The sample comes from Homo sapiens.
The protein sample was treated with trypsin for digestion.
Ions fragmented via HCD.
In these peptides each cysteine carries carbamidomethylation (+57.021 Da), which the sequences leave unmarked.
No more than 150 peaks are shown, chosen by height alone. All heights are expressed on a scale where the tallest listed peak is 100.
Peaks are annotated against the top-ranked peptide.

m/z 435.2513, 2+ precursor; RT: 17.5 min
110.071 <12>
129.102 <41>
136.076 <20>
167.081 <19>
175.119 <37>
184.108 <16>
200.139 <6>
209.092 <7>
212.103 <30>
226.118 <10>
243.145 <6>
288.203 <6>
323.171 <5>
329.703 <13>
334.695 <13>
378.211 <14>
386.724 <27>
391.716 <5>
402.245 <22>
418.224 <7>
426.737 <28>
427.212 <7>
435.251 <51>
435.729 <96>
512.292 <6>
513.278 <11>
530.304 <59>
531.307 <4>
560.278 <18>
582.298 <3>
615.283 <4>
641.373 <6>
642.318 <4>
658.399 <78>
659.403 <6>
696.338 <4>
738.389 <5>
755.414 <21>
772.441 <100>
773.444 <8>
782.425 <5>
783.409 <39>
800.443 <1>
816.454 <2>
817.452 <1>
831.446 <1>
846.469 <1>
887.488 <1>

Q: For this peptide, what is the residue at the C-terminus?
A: Arginine, R.

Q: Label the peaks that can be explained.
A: y1 175.119, a2 184.108, b2 212.103, b4-NH3++ 226.118, NK internal 243.145, y2 288.203, b3-NH3 323.171, y5++ 329.703, y6-NH3++ 378.211, y6++ 386.724, y3 402.245, prec-NH3++ 426.737, prec++ 435.251, y4-H2O 512.292, y4-NH3 513.278, y4 530.304, y4 iso1 531.307, b5 582.298, y5-NH3 641.373, y5 658.399, y5 iso1 659.403, y6-NH3 755.414, y6 772.441, y6 iso1 773.444

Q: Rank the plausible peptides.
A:
1. PNKQNLR (almost certain, 99%)

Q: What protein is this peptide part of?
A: RNA-binding protein 33 (RBM33, Q96EV2), residues 1083 to 1089.

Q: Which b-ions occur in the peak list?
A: b2 and b5.

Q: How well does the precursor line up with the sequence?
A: Taking 435.2512 as the calculated m/z, the error equals +0.2 ppm.